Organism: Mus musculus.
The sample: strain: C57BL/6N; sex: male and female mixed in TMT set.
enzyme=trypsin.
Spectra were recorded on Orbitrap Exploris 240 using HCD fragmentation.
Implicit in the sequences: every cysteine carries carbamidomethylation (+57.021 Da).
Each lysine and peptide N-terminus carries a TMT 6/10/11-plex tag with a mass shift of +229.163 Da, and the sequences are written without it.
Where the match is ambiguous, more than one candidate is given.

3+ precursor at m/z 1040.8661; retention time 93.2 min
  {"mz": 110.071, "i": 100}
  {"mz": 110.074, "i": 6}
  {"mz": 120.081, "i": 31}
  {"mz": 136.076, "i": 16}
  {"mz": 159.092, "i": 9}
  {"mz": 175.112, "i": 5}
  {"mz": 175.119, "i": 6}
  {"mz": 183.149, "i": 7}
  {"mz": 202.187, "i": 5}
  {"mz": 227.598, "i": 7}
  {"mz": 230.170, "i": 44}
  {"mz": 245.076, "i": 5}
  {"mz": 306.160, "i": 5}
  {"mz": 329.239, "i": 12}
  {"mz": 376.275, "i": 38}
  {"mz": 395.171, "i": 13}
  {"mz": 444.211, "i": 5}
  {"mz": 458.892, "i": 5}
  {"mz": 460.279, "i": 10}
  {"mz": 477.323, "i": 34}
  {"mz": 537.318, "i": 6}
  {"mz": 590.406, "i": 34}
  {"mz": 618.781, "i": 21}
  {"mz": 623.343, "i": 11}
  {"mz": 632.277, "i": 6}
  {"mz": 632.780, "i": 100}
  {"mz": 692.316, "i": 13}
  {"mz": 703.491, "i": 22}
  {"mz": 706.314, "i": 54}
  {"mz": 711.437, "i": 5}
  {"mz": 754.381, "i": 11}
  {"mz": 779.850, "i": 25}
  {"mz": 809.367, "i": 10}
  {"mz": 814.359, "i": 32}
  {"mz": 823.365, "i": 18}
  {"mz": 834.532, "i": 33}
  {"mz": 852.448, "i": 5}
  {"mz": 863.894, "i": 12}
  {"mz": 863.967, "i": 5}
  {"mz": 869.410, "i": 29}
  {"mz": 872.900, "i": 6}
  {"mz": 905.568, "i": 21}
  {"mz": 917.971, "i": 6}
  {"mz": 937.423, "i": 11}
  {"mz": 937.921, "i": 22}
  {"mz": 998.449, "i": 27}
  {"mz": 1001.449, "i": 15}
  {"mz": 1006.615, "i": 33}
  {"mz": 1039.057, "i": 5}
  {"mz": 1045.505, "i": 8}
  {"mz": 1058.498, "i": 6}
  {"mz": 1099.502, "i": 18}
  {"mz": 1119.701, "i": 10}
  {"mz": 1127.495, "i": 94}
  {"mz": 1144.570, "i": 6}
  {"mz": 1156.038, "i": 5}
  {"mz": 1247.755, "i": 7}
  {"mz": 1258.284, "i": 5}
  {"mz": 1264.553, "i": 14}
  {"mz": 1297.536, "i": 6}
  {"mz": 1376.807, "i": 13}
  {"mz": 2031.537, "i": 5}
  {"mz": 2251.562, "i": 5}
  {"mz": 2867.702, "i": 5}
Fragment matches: 376.275 y1, 477.323 y2, 590.406 y3, 703.491 y4, 834.532 y5, 905.568 y6, 1006.615 y7, 1119.701 y8, 1247.755 y9, 1376.807 y10, 329.239 b1, 460.279 b2, 623.343 b3, 754.381 b4, 869.410 b5, 998.449 b6, 1127.495 b7, 1264.553 b8, 632.780 b8++, 706.314 b9++, 779.850 b10++, 823.365 b11++, 872.900 b12++, 937.423 b13++, 1001.449 b14++, 814.359 b11-H2O++, 863.894 b12-H2O++, 1099.502 b16-H2O++, 245.076 int. DE, 444.211 int. SVEQ, 110.071 immonium H, 120.081 immonium F, 136.076 immonium Y, 230.170 intact tag, 937.921 b13++ iso1
Possible sequences:
1. VMYMDEEHFFSVEQITAMLLTK 99%
PTMs: only the fixed ones
Chemical formula: C136[13C]8H224N28[15N]2O40S3
Mass error: -0.7 ppm
Share of listed intensity explained: 83%
Precursor neutral mass: 3119.576 Da
Residues whose order the peaks leave open: none